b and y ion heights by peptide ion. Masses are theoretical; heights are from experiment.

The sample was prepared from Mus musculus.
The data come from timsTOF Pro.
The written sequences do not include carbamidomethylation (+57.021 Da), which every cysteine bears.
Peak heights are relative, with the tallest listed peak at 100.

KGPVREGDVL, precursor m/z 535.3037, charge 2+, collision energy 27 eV
382.245 5 b4
403.219 8 y4
532.261 15 y5
538.346 5 b5
667.389 8 b6
688.362 21 y6
724.410 5 b7
787.431 17 y7
839.437 18 b8
884.484 61 y8
938.505 18 b9
941.505 100 y9

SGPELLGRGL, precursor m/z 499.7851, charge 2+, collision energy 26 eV
371.156 54 b4
402.246 64 y4
484.240 22 b5
515.330 100 y5
597.324 51 b6
628.414 88 y6
757.457 91 y7
854.509 31 y8
867.468 33 b9

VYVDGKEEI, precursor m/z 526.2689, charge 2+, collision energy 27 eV
477.234 100 b4
518.282 32 y4
575.304 50 y5
690.330 72 y6
789.399 86 y7
791.393 31 b7
920.436 31 b8
952.462 22 y8

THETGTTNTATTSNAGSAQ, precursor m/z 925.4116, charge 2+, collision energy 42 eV
305.146 100 y3
362.167 52 y4
368.156 56 b3
433.204 49 y5
469.204 46 b4
526.226 58 b5
547.247 25 y6
627.273 43 b6
634.279 73 y7
728.321 44 b7
735.327 49 y8
836.374 42 y9
842.364 27 b8
907.412 32 y10
943.412 7 b9
1008.459 19 y11
1014.449 31 b10

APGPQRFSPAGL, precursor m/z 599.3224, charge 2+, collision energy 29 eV
357.213 100 y4
444.245 45 y5
451.230 37 b5
591.314 28 y6
607.331 50 b6
747.415 33 y7
754.399 31 b7
841.432 100 b8
875.473 27 y8
938.484 64 b9
972.526 14 y9
1009.521 34 b10
1029.548 97 y10
1066.543 35 b11

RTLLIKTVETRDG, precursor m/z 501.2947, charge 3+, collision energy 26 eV
371.240 17 b3
413.779 42 b7 2+
448.215 34 y4
453.238 12 y8 2+
463.313 20 b8 2+
484.324 57 b4
527.835 15 b9 2+
566.322 27 y10 2+
577.258 42 y5
578.358 23 b10 2+
597.408 44 b5
673.388 31 y12 2+
676.326 21 y6
725.503 32 b6
777.374 100 y7
826.551 9 b7
905.469 20 y8

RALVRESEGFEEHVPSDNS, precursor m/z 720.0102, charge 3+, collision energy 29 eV
519.205 62 y5
618.273 33 y6
637.828 78 b11 2+
702.349 49 b12 2+
725.442 50 b6
755.332 38 y7
770.879 27 b13 2+
820.413 100 b14 2+
1013.417 15 y9

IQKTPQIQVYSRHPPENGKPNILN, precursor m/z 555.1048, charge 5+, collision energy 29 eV
348.706 93 b6 2+
370.245 22 b3
405.248 18 b7 2+
469.277 37 b8 2+
471.293 89 b4
548.293 67 y10 2+
570.325 67 y5
596.820 92 y11 2+
600.343 61 b10 2+
696.404 38 b6
698.420 18 y6
721.909 31 b12 2+
743.400 50 y13 2+
755.441 40 y7
786.916 37 y14 2+
790.439 39 b13 2+
809.488 27 b7
838.965 41 b14 2+
868.447 31 y15 2+
869.484 18 y8
917.982 100 y16 2+
937.547 33 b8
982.011 42 y17 2+
998.527 6 y9
1038.553 31 y18 2+
1095.579 52 y10
1101.593 51 b19 2+